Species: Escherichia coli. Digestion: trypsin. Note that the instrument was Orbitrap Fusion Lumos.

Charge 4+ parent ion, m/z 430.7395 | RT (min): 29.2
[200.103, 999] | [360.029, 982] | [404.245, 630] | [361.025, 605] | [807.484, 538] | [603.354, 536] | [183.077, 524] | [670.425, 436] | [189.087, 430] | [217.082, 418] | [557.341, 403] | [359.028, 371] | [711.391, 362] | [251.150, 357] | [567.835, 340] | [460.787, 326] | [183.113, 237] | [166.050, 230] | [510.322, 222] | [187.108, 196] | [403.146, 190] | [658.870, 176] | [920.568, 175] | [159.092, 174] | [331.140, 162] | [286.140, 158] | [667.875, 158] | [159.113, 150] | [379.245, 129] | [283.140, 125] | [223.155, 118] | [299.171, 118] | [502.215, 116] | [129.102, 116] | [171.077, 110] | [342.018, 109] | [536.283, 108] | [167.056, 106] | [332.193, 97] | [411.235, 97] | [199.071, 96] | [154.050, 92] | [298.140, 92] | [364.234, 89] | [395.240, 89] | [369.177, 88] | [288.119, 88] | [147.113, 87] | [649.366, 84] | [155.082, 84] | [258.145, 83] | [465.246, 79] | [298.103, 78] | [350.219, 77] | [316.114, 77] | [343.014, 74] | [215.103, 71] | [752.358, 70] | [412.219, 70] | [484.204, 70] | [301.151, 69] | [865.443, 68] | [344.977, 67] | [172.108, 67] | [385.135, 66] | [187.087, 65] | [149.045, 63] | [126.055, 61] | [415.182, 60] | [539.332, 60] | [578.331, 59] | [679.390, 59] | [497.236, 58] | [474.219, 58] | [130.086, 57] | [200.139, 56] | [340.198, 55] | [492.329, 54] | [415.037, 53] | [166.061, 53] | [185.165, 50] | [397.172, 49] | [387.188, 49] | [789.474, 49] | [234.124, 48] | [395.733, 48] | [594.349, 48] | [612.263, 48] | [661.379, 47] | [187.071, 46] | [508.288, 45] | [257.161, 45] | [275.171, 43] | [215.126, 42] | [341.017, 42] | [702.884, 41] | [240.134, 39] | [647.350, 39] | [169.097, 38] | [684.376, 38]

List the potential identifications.
AQVSEADVIHLKPGQK (prob. 0.99)

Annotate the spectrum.
129.102 = y1-H2O+, 130.086 = y1-NH3+, 147.113 = y1+, 155.082 = PG internal, 159.113 = VS-CO internal, 169.097 = VS-H2O internal, 172.108 = a2+, 183.077 = b2-NH3+, 187.071 = AD internal, 187.108 = VS internal, 189.087 = SE-CO internal, 199.071 = SE-H2O internal, 200.103 = b2+, 215.103 = DV internal, 215.126 = y4++, 217.082 = SE internal, 223.155 = IH-CO internal, 251.150 = IH internal, 257.161 = y2-H2O+, 258.145 = y2-NH3+, 275.171 = y2+, 283.140 = PGQ internal, 286.140 = ADV internal, 288.119 = SEA internal, 298.103 = EAD-H2O internal, 299.171 = b3+, 316.114 = EAD internal, 332.193 = y3+, 350.219 = VIH internal, 364.234 = IHL internal, 369.177 = b4-NH3+, 379.245 = HLK internal, 387.188 = VSEA internal, 395.733 = y7-NH3++, 403.146 = SEAD internal, 404.245 = y7++, 411.235 = y4-H2O+, 412.219 = y4-NH3+, 415.182 = EADV internal, 460.787 = y8++, 465.246 = DVIH internal, 492.329 = IHLK internal, 497.236 = b5-H2O+, 510.322 = y9++, 557.341 = y5+, 567.835 = y10++, 594.349 = y11-H2O++, 603.354 = y11++, 658.870 = y12-H2O++, 667.875 = y12++, 670.425 = y6+, 702.884 = y13-NH3++, 711.391 = y13++, 807.484 = y7+, 920.568 = y8+